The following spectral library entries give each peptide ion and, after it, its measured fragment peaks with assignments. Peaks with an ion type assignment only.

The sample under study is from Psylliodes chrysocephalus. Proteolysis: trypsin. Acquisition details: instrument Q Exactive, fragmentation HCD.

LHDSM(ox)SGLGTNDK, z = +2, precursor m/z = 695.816
<peaks>
110.0716 = 8 Imm-H
129.1024 = 6 y(1)-H2O
130.0860 = 5 y(1)-NH3
147.1126 = 16 y(1)
223.1555 = 19 a(2)
251.1499 = 100 b(2)
253.0930 = 5 int(HD)
262.1368 = 5 y(2)
366.1764 = 19 b(3)
376.1812 = 6 y(3)
534.2502 = 13 y(5)
607.2700 = 18 y(12)-CH4SO++
630.2659 = 6 y(12)-H2O++
639.2745 = 68 y(12)++
663.8155 = 22 precursor-CH4SO++
686.8129 = 6 precursor-H2O++
687.3104 = 19 precursor-NH3++
704.3534 = 5 y(7)
744.2933 = 5 b(7)
791.3812 = 7 y(8)
961.4531 = 7 y(10)-CH4SO
1025.4481 = 7 y(10)
1076.4766 = 25 y(11)-CH4SO
1140.4891 = 38 y(11)
</peaks>
Estimated confidence: secure

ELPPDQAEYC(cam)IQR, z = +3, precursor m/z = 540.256
<peaks>
133.0433 = 26 Imm-C(cam)
136.0757 = 100 Imm-Y
175.1191 = 41 y(1)
215.1392 = 65 a(2)
303.1774 = 28 y(2)
310.1394 = 29 int(PPD)
416.2639 = 35 y(3)
438.1989 = 27 int(PPDQ)
509.2338 = 33 int(PPDQA)
576.2918 = 51 y(4)
638.2773 = 35 int(PPDQAE)
688.8165 = 47 y(11)++
739.3583 = 54 y(5)
868.3990 = 26 y(6)
</peaks>
Estimated confidence: secure

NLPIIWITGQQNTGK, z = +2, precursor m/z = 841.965
<peaks>
129.1023 = 35 y(1)-H2O
200.1394 = 74 a(2)
228.1341 = 32 b(2)
324.2278 = 65 int(LPI)
325.1879 = 38 b(3)
419.2267 = 23 y(4)
438.2713 = 26 b(4)
510.3074 = 26 int(PIIW)
728.3959 = 29 y(13)++
732.3632 = 52 y(7)
833.4109 = 89 y(8)
946.4958 = 63 y(9)
1132.5751 = 100 y(10)
1245.6581 = 45 y(11)
1455.7959 = 34 y(13)
</peaks>
Estimated confidence: secure

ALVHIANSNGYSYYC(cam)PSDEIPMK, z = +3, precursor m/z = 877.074
<peaks>
183.1488 = 11 int(IP-CO)
211.1441 = 21 int(IP)
278.1539 = 16 y(2)
324.1016 = 15 int(YC(cam))
375.2057 = 99 y(3)
421.2539 = 17 b(4)
429.1618 = 21 int(PSDE)
458.7261 = 21 y(8)++
488.2887 = 11 y(4)
534.3395 = 17 b(5)
538.7396 = 18 y(9)++
542.2471 = 15 int(PSDEI)
916.4464 = 100 y(8)
977.5136 = 29 b(10)
1076.4747 = 42 y(9)
1140.5812 = 19 b(11)
1209.6016 = 25 b(12)-H2O
1227.6178 = 18 b(12)
1239.5361 = 29 y(10)
1372.6582 = 12 b(13)-H2O
1390.6678 = 12 b(13)
1489.6350 = 13 y(12)
</peaks>
Estimated confidence: secure

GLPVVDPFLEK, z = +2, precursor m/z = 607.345
<peaks>
84.0813 = 9 Imm-K-NH3
86.0969 = 90 Imm-L/I
102.0551 = 10 Imm-E
120.0808 = 20 Imm-F
129.1022 = 21 y(1)-H2O
130.0865 = 9 y(1)-NH3
143.1178 = 45 a(2)
147.1128 = 26 y(1)
169.1335 = 100 int(PV-CO)
171.1128 = 31 b(2)
197.1284 = 79 int(PV)
258.1440 = 9 y(2)-H2O
268.1657 = 9 b(3)
296.1951 = 9 int(PVV)
389.2401 = 9 y(3)
411.2242 = 23 int(PVVD)
522.2925 = 87 y(9)++
633.3607 = 67 y(5)
748.3870 = 19 y(6)
847.4568 = 63 y(7)
946.5191 = 20 y(8)
1043.5750 = 14 y(9)
</peaks>
Estimated confidence: secure